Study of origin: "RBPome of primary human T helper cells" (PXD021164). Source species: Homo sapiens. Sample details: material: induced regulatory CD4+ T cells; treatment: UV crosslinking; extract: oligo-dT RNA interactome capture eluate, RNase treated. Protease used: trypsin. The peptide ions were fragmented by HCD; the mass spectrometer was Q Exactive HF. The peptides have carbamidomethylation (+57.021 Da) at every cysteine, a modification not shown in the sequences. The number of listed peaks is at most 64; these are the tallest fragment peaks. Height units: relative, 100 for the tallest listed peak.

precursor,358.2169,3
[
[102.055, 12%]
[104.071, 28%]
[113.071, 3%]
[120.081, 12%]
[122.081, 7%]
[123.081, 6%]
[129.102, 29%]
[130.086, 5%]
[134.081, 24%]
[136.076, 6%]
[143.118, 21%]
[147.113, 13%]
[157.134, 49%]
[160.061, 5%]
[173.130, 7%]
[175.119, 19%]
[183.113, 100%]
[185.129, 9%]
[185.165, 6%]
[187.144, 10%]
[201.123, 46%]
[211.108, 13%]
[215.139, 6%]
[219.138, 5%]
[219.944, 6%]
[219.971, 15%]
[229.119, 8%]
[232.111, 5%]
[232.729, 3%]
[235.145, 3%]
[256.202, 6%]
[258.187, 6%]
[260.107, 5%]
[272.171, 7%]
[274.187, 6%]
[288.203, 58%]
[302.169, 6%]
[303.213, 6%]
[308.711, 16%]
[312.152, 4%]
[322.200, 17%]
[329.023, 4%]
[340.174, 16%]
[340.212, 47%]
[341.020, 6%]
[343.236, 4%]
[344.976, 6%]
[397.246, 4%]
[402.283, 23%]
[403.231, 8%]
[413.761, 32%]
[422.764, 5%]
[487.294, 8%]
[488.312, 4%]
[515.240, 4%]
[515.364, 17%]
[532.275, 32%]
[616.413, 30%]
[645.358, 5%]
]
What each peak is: y1 +K 147.11 | y2 +R 303.21 | y3 +V 402.28 | y4 +L 515.36 | y4²⁺ 258.19 | y5 +T 616.41 | y5²⁺ 308.71 | y7²⁺ +EV 422.76 | b2 +EV 229.12 | y1-H2O 129.10 | y1-NH3 130.09 | y7-H2O²⁺ 413.76 | b2-H2O 211.11 | a1 102.06 | a2 201.12
Shortlist:
  EVEVTLVRK (confident)
Chemical formula: C47H85N13O15; Monoisotopic mass: 1071.6288 Da; Mass error: +0.1 ppm; Neutral mass: 1071.629 Da; Order not fixed by the main ion series: E1-V2, E3-V4